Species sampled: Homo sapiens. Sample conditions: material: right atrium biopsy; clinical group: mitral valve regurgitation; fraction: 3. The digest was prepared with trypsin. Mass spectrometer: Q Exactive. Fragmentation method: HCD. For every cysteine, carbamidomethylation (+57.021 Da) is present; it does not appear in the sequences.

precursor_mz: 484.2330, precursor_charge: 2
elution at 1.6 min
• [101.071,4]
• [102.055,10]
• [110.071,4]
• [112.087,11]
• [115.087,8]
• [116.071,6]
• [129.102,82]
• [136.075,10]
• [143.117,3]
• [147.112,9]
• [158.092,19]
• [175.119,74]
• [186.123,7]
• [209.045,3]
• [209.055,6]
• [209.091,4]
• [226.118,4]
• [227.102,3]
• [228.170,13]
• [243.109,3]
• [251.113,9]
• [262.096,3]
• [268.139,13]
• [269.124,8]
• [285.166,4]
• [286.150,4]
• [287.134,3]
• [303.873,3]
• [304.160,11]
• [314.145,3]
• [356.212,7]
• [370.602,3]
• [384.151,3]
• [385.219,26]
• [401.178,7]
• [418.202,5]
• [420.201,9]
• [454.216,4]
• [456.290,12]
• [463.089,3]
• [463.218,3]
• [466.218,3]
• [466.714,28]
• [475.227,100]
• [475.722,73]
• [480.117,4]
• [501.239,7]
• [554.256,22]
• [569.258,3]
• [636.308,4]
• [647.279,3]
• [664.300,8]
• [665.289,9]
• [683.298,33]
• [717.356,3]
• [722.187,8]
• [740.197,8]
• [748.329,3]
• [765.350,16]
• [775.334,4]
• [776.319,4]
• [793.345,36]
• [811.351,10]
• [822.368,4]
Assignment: QRESYER
Conf.: 0.99
Mods: none; Theoretical neutral mass: 966.4519 Da; Precursor error: -0.5 ppm; Matched intensity: 61%; From protein: Small ribosomal subunit protein bS21m (MRPS21, P82921); Organism: Homo sapiens; Precursor neutral mass: 966.451 Da
Explained peaks:
• [101.071,4] a1+
• [102.055,10] imm. E
• [110.071,4] unassigned
• [112.087,11] imm. R-NH3
• [115.087,8] unassigned
• [116.071,6] unassigned
• [129.102,82] unassigned
• [136.075,10] imm. Y
• [143.117,3] unassigned
• [147.112,9] unassigned
• [158.092,19] y1-NH3+
• [175.119,74] y1+
• [186.123,7] unassigned
• [209.045,3] unassigned
• [209.055,6] unassigned
• [209.091,4] unassigned
• [226.118,4] unassigned
• [227.102,3] unassigned
• [228.170,13] unassigned
• [243.109,3] unassigned
• [251.113,9] unassigned
• [262.096,3] unassigned
• [268.139,13] b2-NH3+
• [269.124,8] unassigned
• [285.166,4] b2+
• [286.150,4] y2-H2O+
• [287.134,3] y2-NH3+
• [303.873,3] unassigned
• [304.160,11] y2+
• [314.145,3] unassigned
• [356.212,7] unassigned
• [370.602,3] unassigned
• [384.151,3] unassigned
• [385.219,26] unassigned
• [401.178,7] unassigned
• [418.202,5] unassigned
• [420.201,9] y6++
• [454.216,4] unassigned
• [456.290,12] unassigned
• [463.089,3] unassigned
• [463.218,3] unassigned
• [466.218,3] unassigned
• [466.714,28] unassigned
• [475.227,100] prec-H2O++
• [475.722,73] prec-NH3++
• [480.117,4] unassigned
• [501.239,7] b4+
• [554.256,22] y4+
• [569.258,3] unassigned
• [636.308,4] a5+
• [647.279,3] b5-NH3+
• [664.300,8] b5+
• [665.289,9] y5-H2O+
• [683.298,33] y5+
• [717.356,3] unassigned
• [722.187,8] unassigned
• [740.197,8] unassigned
• [748.329,3] unassigned
• [765.350,16] a6+
• [775.334,4] b6-H2O+
• [776.319,4] b6-NH3+
• [793.345,36] b6+
• [811.351,10] unassigned
• [822.368,4] y6-NH3+